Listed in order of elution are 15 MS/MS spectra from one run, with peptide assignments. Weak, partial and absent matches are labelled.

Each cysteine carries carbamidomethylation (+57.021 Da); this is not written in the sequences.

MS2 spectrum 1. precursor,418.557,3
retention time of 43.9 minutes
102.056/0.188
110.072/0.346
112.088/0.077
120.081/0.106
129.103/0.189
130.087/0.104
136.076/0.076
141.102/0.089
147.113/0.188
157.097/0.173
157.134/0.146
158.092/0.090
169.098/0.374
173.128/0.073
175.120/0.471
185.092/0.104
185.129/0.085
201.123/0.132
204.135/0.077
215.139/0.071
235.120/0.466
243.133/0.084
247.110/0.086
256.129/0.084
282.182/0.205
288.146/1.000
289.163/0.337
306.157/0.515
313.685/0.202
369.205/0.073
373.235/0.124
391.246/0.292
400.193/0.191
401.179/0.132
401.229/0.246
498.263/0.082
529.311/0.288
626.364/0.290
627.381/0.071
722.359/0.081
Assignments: imm E = 102.06 | imm R-NH3 = 112.09 | y(1)-H2O = 129.10 | y(1)-NH3 = 130.09 | y(1) = 147.11 | a(2) = 157.10 | b(2) = 185.09 | b(3) = 256.13 | y(5)^2 = 313.69 | y(6)-H2O^2 = 369.21 | b(5) = 498.26 | y(4) = 529.31 | y(5) = 626.36
Call: SPALEEPPERK via the M+1 peak - secure, 99%

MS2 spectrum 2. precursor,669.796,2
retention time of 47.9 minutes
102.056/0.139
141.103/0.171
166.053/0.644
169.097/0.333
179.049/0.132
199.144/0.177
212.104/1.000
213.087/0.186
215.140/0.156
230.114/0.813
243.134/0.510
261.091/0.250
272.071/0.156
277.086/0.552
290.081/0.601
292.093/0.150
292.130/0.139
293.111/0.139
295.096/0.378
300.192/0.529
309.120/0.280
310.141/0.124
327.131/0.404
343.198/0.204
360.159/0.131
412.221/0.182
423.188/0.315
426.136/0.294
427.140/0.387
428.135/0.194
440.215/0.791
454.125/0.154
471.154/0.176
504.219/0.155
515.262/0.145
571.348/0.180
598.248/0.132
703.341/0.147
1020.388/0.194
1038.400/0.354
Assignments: a(1) = 102.06 | y(3) = 300.19 | b(12)-H2O = 1020.39 | b(12) = 1038.40
Call: EGGSSSSSTGSNPAI via the M+1 peak - uncertain, 60%

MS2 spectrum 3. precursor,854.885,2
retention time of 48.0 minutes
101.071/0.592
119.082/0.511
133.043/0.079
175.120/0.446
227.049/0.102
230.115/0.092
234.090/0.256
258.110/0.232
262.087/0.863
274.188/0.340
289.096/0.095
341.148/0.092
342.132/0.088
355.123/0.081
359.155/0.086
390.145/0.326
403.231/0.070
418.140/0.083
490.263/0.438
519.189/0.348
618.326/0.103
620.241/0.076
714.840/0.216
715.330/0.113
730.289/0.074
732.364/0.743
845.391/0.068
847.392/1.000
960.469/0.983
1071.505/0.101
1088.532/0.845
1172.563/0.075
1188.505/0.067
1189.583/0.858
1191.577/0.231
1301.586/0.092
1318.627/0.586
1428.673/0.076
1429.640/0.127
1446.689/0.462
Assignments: imm Q = 101.07 | imm C(cam) = 133.04 | y(1) = 175.12 | int(TQ) = 230.12 | a(2) = 234.09 | int(QE) = 258.11 | b(2) = 262.09 | y(2) = 274.19 | int(CQ) = 289.10 | int(QET-H2O) = 341.15 | int(QET) = 359.16 | b(3) = 390.15 | y(3) = 403.23 | int(CQE) = 418.14 | y(4) = 490.26 | b(4) = 519.19 | y(5) = 618.33 | b(5) = 620.24 | y(12)-H2O^2 = 714.84 | b(6)-H2O = 730.29 | y(6) = 732.36 | y(7) = 847.39 | y(8) = 960.47 | y(9)-NH3 = 1071.51 | y(9) = 1088.53 | y(10)-NH3 = 1172.56 | y(10) = 1189.58 | y(11) = 1318.63 | y(12)-H2O = 1428.67 | y(12) = 1446.69
Call: TCQETQLDNQSEVR via the M+1 peak - secure, 99%

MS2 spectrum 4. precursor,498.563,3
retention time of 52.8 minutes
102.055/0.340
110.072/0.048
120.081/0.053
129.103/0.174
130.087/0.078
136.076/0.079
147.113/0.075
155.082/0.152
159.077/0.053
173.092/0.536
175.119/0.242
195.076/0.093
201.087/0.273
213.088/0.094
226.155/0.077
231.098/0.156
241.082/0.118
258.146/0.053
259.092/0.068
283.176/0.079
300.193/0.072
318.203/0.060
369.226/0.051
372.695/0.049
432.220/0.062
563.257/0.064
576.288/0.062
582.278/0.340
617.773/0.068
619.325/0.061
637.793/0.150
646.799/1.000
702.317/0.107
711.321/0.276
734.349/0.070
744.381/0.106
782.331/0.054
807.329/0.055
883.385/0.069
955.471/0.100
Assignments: imm E = 102.06 | a(2) = 173.09 | y(1) = 175.12 | b(2) = 201.09 | int(EE-CO) = 231.10 | int(EE-H2O) = 241.08 | int(EE) = 259.09 | y(3) = 432.22 | y(4) = 563.26 | y(9)^2 = 582.28 | y(10)-H2O^2 = 637.79 | y(10)^2 = 646.80 | y(11)-H2O^2 = 702.32 | y(11)^2 = 711.32 | y(6) = 807.33
Call: AEESLRDEMQER via the M+1 peak - secure, 99%

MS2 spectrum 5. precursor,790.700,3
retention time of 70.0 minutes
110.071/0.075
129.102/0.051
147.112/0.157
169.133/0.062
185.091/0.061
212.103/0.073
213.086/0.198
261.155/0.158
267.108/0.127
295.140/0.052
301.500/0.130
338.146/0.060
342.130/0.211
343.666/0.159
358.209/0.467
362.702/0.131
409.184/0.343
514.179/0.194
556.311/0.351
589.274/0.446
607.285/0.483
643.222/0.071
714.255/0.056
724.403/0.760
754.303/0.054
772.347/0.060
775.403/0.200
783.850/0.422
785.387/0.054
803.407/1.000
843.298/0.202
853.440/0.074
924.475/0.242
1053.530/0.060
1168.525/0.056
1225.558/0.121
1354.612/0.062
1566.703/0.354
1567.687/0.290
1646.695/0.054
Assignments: imm H = 110.07 | y(1)-H2O = 129.10 | y(1) = 147.11 | int(PD-CO) = 185.09 | int(PN) = 212.10 | int(PD) = 213.09 | y(2) = 261.16 | b(2) = 267.11 | b(6)-H2O^2 = 295.14 | b(3) = 338.15 | int(PDE) = 342.13 | b(7)-H2O^2 = 343.67 | y(3) = 358.21 | y(7)^2 = 362.70 | b(4) = 409.18 | int(PDEGD) = 514.18 | y(5) = 556.31 | b(6)-H2O = 589.27 | b(6) = 607.29 | int(PDEGDE) = 643.22 | y(7) = 724.40 | y(15)^2 = 783.85 | b(8)-H2O = 785.39 | b(8) = 803.41 | y(8) = 853.44 | y(9) = 924.48 | y(10) = 1053.53 | y(12) = 1225.56 | y(13) = 1354.61 | y(15) = 1566.70
Call: HEAAPTPVPDEGDEAEPAPTPNK via the M+1 peak - secure, 99%

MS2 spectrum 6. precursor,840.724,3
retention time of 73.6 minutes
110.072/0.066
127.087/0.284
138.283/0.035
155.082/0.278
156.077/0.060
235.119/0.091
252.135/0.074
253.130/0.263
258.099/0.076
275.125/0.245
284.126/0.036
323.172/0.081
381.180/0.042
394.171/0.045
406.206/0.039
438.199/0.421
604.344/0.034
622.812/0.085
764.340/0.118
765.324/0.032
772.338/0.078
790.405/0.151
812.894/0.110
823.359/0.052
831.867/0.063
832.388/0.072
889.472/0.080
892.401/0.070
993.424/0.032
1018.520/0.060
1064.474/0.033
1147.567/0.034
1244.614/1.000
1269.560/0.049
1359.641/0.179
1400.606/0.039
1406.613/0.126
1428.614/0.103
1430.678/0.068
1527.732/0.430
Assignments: y(4) = 406.21 | y(10) = 993.42 | y(11) = 1064.47
Call: EASEALVADKDPEVATQGGEN(+0.98)SSGR via the M+2 peak - uncertain, 40% or EASEALVADKDPEVATQ(+0.98)GGENSSGR via the M+2 peak - outside chance, 10% or AFNETDLTDFRAFNTEMWRR - outside chance, 5%

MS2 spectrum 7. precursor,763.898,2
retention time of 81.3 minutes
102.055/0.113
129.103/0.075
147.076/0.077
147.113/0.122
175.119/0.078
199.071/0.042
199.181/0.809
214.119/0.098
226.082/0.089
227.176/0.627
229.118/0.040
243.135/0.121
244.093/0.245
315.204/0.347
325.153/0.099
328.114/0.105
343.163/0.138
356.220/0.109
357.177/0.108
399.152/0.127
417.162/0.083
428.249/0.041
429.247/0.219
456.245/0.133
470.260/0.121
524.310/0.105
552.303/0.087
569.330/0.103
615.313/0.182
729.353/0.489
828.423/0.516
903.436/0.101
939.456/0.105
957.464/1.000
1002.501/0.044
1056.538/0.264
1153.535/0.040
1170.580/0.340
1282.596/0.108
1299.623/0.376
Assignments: imm E = 102.06 | y(1)-H2O = 129.10 | y(1) = 147.11 | a(2) = 199.18 | int(NV) = 214.12 | int(EN-H2O) = 226.08 | b(2) = 227.18 | int(VE) = 229.12 | int(LE) = 243.14 | int(EN) = 244.09 | y(3) = 315.20 | int(ENV-H2O) = 325.15 | int(ENV) = 343.16 | b(3) = 356.22 | int(LEN) = 357.18 | y(4) = 429.25 | int(LENV) = 456.25 | b(4) = 470.26 | b(5)-NH3 = 552.30 | b(5) = 569.33 | y(6) = 615.31 | y(7) = 729.35 | y(8) = 828.42 | y(9)-H2O = 939.46 | y(9) = 957.46 | y(10) = 1056.54 | y(11)-NH3 = 1153.54 | y(11) = 1170.58 | y(12)-NH3 = 1282.60 | y(12) = 1299.62
Call: ILENVEVNGENPAK via the M+1 peak - secure, 99%

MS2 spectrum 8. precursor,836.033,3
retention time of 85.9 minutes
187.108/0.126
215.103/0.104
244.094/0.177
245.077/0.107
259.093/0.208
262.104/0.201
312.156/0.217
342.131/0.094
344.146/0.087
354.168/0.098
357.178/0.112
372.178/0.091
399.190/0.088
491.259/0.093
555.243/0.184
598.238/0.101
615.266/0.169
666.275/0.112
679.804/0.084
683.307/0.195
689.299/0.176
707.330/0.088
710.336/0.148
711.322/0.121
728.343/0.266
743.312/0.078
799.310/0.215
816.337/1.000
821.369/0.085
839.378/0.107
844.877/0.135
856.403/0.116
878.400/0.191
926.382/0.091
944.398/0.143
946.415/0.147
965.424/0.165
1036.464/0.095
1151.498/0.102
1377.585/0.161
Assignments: a(2) = 187.11 | b(2) = 215.10 | int(PVD) = 312.16 | int(DPE) = 342.13 | b(3) = 344.15 | y(7)^2 = 354.17 | int(SPVD) = 399.19 | y(5) = 491.26 | y(14)^2 = 689.30 | y(7) = 707.33 | y(8) = 821.37 | y(17)^2 = 844.88 | y(9) = 878.40 | y(10) = 965.42 | y(11) = 1036.46 | y(12) = 1151.50 | y(14) = 1377.59
Call: DVEADTVSPVDPEDASGNSETASGR via the M+1 peak - probable, 90%

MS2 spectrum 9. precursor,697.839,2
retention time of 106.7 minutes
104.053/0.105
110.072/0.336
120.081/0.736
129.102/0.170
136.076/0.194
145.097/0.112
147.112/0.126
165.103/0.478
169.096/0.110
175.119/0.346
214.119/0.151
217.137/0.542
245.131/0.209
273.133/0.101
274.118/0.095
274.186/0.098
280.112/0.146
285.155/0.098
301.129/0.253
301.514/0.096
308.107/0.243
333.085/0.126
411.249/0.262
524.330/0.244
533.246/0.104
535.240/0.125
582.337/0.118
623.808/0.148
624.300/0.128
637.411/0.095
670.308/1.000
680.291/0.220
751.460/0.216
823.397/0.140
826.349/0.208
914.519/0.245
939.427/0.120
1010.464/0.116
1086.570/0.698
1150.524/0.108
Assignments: imm H = 110.07 | imm F = 120.08 | imm Y = 136.08 | y(1) = 175.12 | y(2) = 274.19 | a(2) = 280.11 | b(2) = 308.11 | int(CGD) = 333.09 | y(3) = 411.25 | y(4) = 524.33 | y(10)^2 = 623.81 | y(5) = 637.41 | y(6) = 751.46 | y(7) = 914.52 | y(9) = 1086.57
Call: FCGDYNILHVR via the M+1 peak - secure, 99%

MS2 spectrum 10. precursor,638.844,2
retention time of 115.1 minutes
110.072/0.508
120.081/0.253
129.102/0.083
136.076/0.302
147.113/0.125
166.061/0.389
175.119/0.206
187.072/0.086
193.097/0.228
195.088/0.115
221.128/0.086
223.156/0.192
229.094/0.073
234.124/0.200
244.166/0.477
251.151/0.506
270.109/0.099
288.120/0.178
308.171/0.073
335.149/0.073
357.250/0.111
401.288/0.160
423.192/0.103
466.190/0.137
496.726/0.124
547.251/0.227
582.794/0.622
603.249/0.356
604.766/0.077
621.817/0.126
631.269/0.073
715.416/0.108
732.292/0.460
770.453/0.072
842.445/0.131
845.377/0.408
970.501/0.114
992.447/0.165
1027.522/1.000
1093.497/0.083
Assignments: y(1)-H2O = 129.10 | imm Y = 136.08 | y(1) = 147.11 | a(2) = 193.10 | y(2) = 244.17 | y(3) = 357.25 | y(6) = 715.42
Call: GYNNIQMVIPK - uncertain, 50%

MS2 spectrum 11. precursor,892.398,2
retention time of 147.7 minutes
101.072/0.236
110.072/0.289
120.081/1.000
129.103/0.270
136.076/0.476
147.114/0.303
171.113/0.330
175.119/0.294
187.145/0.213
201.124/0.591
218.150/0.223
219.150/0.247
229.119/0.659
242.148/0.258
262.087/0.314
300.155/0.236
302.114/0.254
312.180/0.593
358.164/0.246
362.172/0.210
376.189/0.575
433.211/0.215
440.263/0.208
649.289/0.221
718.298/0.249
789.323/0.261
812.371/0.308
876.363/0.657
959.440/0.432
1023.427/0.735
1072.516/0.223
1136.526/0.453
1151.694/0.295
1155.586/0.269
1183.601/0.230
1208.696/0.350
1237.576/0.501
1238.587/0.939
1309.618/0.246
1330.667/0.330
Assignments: imm H = 110.07 | imm F = 120.08 | y(1) = 175.12 | a(2) = 201.12 | b(2) = 229.12 | y(2) = 312.18 | b(3) = 358.16 | y(6) = 718.30 | y(7) = 789.32 | y(8)-CH4SO = 812.37 | y(8) = 876.36 | y(9)-CH4SO = 959.44 | y(9) = 1023.43 | y(10)-CH4SO = 1072.52 | y(10) = 1136.53 | y(11) = 1237.58 | y(11)+i = 1238.59
Call: DLEWTLFSAGM(+15.99)SDHR via the M+3 peak - probable, 90%

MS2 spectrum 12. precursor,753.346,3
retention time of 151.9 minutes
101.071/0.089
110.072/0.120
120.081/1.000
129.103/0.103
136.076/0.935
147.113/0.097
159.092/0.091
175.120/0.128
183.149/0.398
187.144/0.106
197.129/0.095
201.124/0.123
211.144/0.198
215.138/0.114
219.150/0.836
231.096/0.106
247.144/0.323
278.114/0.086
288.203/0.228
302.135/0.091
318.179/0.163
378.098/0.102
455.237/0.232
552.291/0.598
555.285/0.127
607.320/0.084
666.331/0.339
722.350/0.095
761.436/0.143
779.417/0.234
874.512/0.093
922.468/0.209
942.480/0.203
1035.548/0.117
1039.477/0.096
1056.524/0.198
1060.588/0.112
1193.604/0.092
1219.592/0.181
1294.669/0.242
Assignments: imm H = 110.07 | imm F = 120.08 | y(1)-H2O = 129.10 | imm Y = 136.08 | y(1) = 147.11 | a(2) = 219.15 | b(2) = 247.14 | int(YN) = 278.11 | int(SDV) = 302.14 | y(3) = 318.18 | int(M(+15.99)DD) = 378.10 | y(4) = 455.24 | y(5) = 552.29 | y(6) = 666.33 | y(7) = 779.42 | y(8) = 942.48 | y(9) = 1056.52 | y(10) = 1219.59
Call: VFSDVM(+15.99)DDLYNYINPHNGK via the M+1 peak - secure, 99%

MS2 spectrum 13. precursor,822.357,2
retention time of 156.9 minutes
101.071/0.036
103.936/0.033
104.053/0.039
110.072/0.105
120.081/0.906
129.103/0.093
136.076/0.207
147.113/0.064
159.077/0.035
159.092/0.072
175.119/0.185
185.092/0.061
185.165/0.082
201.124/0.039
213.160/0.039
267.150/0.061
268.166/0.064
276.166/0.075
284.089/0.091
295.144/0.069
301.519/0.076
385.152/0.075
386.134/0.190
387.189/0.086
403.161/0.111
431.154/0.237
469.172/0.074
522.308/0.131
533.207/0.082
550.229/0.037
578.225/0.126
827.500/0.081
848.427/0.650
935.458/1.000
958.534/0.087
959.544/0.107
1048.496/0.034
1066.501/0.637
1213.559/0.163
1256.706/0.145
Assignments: imm M = 104.05 | imm F = 120.08 | y(1) = 175.12 | int(SP) = 185.09 | int(VT) = 201.12 | int(FF-CO) = 267.15 | y(2) = 276.17 | b(3) = 284.09 | int(FF) = 295.14 | a(4) = 403.16 | b(4) = 431.15 | y(4) = 522.31 | a(5) = 550.23 | b(5) = 578.23 | y(7) = 848.43 | y(8) = 935.46 | y(9)-H2O = 1048.50 | y(9) = 1066.50 | y(10) = 1213.56
Call: N(-17.03)GEFFMSPNDFVTR - favoured, 70%

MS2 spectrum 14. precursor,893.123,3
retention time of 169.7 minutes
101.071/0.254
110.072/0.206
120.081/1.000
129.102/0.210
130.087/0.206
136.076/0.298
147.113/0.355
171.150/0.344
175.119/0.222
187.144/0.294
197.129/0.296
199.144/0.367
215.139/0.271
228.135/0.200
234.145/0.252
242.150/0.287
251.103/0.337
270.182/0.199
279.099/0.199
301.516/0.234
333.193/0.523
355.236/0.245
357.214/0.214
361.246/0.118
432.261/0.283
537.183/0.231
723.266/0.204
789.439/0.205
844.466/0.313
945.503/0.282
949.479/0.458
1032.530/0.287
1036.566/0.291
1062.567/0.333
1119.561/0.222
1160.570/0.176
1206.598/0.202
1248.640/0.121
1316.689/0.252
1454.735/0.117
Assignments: imm Q = 101.07 | imm F = 120.08 | y(1)-H2O = 129.10 | y(1)-NH3 = 130.09 | y(1) = 147.11 | a(2) = 171.15 | b(2) = 199.14 | int(GAV) = 228.14 | b(3) = 270.18 | y(2) = 333.19 | b(4) = 357.21 | y(3) = 432.26 | y(8) = 844.47 | y(9) = 945.50 | y(10) = 1032.53 | b(11) = 1036.57 | y(11) = 1119.56 | y(23)^2 = 1160.57 | y(12) = 1206.60
Call: VVASPLDGPTVFTDASSSTGQGAVVWK via the M+1 peak - probable, 90%

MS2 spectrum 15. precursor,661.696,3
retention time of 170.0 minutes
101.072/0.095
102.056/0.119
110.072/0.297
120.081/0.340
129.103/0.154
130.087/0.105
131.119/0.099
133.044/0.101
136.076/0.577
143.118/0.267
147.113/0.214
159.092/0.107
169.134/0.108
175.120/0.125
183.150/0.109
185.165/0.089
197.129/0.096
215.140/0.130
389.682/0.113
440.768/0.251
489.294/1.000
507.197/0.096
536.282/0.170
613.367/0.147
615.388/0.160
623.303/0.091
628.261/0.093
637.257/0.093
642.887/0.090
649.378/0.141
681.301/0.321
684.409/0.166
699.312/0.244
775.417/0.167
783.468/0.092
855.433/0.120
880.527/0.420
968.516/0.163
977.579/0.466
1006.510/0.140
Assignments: imm E = 102.06 | imm H = 110.07 | int(PV-CO) = 169.13 | y(1) = 175.12 | int(PV) = 197.13 | int(IT) = 215.14 | b(7)-H2O^2 = 389.68 | y(8)^2 = 440.77 | y(9)^2 = 489.29 | y(5) = 613.37 | y(12)^2 = 642.89 | b(6)-H2O = 681.30 | y(6) = 684.41 | b(6) = 699.31 | y(7) = 783.47 | y(8) = 880.53 | y(9) = 977.58 | b(9) = 1006.51
Call: HMDITTPPLPPVAPEVLR - probable, 90%

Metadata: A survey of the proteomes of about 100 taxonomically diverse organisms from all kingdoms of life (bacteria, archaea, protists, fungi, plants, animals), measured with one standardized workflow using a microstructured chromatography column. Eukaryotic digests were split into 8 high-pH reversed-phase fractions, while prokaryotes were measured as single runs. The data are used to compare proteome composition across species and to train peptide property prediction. The sample: organism: Gallus gallus; fraction: high-pH fraction 7. The peptides come from proteins digested with trypsin. Acquired on Q Exactive with HCD.